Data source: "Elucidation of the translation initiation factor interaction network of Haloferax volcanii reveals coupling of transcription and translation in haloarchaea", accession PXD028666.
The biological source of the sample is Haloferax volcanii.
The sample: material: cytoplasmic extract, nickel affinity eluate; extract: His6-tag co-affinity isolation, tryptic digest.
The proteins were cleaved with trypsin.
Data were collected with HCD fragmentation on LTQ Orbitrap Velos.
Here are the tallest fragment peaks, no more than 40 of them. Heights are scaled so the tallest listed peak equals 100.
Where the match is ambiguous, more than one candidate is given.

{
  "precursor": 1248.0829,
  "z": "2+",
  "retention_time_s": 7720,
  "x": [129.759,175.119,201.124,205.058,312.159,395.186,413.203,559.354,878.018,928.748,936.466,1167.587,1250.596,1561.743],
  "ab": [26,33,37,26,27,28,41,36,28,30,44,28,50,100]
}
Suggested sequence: DLTTWTTDPVDAQDFDDALSIR (confidence 60%); other (confidence 40%)
Interpreted peaks: [(175.119, "y1"), (559.354, "y5"), (936.466, "y8"), (1250.596, "y11"), (1561.743, "y14"), (413.203, "b4-H2O"), (201.124, "a2")]